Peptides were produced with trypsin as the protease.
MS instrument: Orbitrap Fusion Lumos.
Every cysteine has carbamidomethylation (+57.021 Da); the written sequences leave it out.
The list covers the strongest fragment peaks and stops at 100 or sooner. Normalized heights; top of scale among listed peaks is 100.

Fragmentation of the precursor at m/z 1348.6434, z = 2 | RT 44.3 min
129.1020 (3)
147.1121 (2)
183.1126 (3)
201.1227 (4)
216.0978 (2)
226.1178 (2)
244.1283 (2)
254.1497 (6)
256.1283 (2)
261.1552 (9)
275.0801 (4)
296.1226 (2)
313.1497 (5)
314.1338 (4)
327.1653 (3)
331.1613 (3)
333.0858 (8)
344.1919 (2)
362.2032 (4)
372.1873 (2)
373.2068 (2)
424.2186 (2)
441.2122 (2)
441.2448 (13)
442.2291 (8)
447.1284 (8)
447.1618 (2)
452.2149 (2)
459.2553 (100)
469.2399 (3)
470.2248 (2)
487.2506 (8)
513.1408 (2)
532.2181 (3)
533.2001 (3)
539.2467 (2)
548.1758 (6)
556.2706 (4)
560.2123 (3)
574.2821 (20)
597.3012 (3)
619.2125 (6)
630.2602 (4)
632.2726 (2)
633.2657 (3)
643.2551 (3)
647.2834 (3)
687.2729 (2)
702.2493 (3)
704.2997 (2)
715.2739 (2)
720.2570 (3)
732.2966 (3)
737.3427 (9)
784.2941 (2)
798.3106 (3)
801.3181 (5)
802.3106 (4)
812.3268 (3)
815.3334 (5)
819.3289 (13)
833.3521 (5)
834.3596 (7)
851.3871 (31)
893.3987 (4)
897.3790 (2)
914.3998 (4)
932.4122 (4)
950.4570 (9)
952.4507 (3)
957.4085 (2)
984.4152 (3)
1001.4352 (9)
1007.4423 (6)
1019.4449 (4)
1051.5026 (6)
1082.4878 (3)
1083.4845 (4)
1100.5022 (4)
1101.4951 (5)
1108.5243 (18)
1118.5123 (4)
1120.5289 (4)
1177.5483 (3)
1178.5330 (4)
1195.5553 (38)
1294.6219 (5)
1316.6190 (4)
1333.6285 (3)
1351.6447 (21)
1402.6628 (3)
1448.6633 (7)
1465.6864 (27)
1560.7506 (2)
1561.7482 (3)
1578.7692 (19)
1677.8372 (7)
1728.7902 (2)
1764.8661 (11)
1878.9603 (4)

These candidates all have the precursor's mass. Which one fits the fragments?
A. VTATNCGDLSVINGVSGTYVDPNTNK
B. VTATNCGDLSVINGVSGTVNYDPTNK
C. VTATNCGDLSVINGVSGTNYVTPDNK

Answer: B, VTATNCGDLSVINGVSGTVNYDPTNK.

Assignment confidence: very strong, 99%
Matched peaks: 147.11 is y1 +K | 261.16 is y2 +N | 362.20 is y3 +T | 459.26 is y4 +P | 574.28 is y5 +D | 737.34 is y6 +Y | 851.39 is y7 +N | 950.46 is y8 +V | 1051.50 is y9 +T | 1108.52 is y10 +G | 1195.56 is y11 +S | 1294.62 is y12 +V | 1351.64 is y13 +G | 1465.69 is y14 +N | 1578.77 is y15 +I | 1677.84 is y16 +V | 1764.87 is y17 +S | 201.12 is b2 +VT | 373.21 is b4 +AT | 487.25 is b5 +N | 647.28 is b6 +C | 704.30 is b7 +G | 819.33 is b8 +D | 932.41 is b9 +L | 1019.44 is b10 +S | 1118.51 is b11 +V | 1402.66 is b14 +ING | 129.10 is y1-18 | 244.13 is y2-17 | 344.19 is y3-18 | 441.24 is y4-18 | 442.23 is y4-17 | 556.27 is y5-18 | 834.36 is y7-17 | 1177.55 is y11-18 | 1178.53 is y11-17 | 1333.63 is y13-18 | 1448.66 is y14-17 | 1560.75 is y15-18 | 1561.75 is y15-17 | 183.11 is b2-18 | 254.15 is b3-18 | 469.24 is b5-18 | 470.22 is b5-17 | 687.27 is b7-17 | 801.32 is b8-18 | 914.40 is b9-18 | 1001.44 is b10-18 | 1100.50 is b11-18 | 1101.50 is b11-17 | 216.10 is int TN | 275.08 is int NC | 296.12 is int DPT-18 | 313.15 is int PTN | 314.13 is int DPT | 333.09 is int CGD | 372.19 is int GTVN | 447.13 is int NCGD | 447.16 is int ATNC